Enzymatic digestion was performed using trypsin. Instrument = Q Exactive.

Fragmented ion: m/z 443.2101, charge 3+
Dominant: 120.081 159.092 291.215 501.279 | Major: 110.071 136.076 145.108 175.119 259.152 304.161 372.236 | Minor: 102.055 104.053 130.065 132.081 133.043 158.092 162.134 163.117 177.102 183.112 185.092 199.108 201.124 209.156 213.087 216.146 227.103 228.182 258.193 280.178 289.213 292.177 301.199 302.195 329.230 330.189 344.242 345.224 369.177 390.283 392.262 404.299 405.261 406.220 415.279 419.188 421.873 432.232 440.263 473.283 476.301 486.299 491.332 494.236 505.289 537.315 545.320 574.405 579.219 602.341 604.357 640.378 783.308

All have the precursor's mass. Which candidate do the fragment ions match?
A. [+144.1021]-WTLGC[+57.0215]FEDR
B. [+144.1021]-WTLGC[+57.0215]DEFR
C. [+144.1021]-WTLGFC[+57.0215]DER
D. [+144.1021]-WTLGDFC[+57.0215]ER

Option: C; peptide: [+144.1021]-WTLGFC[+57.0215]DER. The b and y ions that match come to 6 for A, 5 for B, 8 for C and 6 for D.

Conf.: firm, 99%
Peak identities:
Imm-E 102.055
Imm-F 120.081
Imm-C(cam) 133.043
intact tag 145.108
y1-NH3+ 158.092
Imm-W 159.092
y1+ 175.119
y2+ 304.161
y3+ 419.188
b2+ 432.232
b3+ 545.320
y4+ 579.219
b4+ 602.341
y6+ 783.308